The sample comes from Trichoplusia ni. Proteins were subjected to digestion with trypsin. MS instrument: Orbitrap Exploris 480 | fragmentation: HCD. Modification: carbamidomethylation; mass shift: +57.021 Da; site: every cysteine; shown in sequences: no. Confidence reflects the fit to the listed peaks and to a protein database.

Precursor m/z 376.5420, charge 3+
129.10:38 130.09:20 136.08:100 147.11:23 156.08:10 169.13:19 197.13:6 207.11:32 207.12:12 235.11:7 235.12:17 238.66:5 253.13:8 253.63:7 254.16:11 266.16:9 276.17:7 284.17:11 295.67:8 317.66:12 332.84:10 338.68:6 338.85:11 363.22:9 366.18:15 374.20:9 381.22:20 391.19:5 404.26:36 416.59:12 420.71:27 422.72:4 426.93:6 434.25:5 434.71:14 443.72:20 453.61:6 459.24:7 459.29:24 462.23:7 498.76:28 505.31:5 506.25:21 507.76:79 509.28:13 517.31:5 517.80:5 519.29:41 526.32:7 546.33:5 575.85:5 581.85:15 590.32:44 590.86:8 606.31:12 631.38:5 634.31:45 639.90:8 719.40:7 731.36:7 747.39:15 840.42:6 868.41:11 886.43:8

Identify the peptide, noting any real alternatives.
LPRHN[Deamidated]GAPHK [0.95]

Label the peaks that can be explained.
| m/z | ion |
|---|---|
| 147.11 | y1 |
| 284.17 | y2 |
| 381.22 | y3 |
| 509.28 | y5 |
| 459.24 | y8++ |
| 507.76 | y9++ |
| 338.85 | y9+++ |
| 338.68 | b6++ |
| 747.39 | b7 |
| 374.20 | b7++ |
| 422.72 | b8++ |
| 129.10 | y1-H2O |
| 130.09 | y1-NH3 |
| 266.16 | y2-H2O |
| 363.22 | y3-H2O |
| 434.25 | y4-H2O |
| 719.40 | a7 |
| 506.25 | int. PRHN[Deamidated] |
| 634.31 | int. PRHN[Deamidated]GA |